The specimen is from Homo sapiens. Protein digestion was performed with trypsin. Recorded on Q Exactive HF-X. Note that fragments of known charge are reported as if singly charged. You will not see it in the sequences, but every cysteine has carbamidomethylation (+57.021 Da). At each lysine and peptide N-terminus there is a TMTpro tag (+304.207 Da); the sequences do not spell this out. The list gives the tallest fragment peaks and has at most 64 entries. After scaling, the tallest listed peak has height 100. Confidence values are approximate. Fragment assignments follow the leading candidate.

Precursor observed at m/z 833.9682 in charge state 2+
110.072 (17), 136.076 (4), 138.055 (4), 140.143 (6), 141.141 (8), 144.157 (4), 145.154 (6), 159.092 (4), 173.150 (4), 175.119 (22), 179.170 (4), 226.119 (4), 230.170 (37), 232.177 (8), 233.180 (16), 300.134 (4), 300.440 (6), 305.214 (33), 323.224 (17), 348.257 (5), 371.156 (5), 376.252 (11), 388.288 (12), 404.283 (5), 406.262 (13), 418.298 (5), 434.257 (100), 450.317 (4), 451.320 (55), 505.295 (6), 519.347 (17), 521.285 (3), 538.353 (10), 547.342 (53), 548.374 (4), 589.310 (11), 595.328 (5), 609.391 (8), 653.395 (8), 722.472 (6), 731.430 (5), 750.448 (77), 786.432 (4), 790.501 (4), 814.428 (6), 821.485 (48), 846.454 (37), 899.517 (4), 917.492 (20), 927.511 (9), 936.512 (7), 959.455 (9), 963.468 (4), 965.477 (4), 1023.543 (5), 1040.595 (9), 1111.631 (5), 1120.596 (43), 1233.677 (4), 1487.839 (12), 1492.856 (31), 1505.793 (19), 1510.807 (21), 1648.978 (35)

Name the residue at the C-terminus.
Lysine, i.e. K.

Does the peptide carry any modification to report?
Yes. The peptide carries the following: oxidation on W8.

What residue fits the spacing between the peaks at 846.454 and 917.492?
Difference 71.038, in line with alanine (A) (residue mass 71.037).

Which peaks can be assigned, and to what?
immonium W at 159.092; int. PW[+15.9949] at 300.134; cleaved tag at 305.214; int. PSDA at 371.156; a1 at 406.262; b1 at 434.257; y1 at 451.320; a2 at 519.347; b2 at 547.342; y2 at 653.395; b4 at 731.430; y3 at 750.448; y4 at 821.485; b5 at 846.454; b6 at 917.492; y5 at 936.512; y6 at 1023.543; y7 at 1120.596; y8 at 1233.677

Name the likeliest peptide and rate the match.
EIPSDAPW[+15.9949]K (90%)

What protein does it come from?
Amine oxidase [flavin-containing] B (MAOB, P27338), residues 128 to 136.